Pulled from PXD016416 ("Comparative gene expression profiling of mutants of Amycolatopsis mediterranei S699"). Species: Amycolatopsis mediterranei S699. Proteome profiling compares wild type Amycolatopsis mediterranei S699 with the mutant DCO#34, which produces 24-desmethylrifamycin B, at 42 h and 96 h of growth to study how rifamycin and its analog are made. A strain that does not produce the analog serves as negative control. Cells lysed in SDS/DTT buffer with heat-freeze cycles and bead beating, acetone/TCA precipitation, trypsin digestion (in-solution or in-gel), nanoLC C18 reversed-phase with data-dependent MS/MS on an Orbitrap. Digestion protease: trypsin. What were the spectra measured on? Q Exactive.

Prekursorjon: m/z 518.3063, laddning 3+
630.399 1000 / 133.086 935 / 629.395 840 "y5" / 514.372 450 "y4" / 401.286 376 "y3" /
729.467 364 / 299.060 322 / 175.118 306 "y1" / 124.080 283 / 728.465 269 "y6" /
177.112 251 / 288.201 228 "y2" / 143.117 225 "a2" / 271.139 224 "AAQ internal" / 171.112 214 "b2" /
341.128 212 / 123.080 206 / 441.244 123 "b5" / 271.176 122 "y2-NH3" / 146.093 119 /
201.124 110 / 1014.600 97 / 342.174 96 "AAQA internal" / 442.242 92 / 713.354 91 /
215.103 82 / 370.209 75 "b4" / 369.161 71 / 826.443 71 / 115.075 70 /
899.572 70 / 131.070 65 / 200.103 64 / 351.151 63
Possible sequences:
* VAAQAVDGLVDIIIR: 99%
Modified residues: none
Calculated monoisotopic mass: 1551.8984 Da
Intensity explained: 43%
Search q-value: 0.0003
Protein: DNA-binding protein HU-beta (RAM_08640, A0A9R0NT60)
Residues: 21-35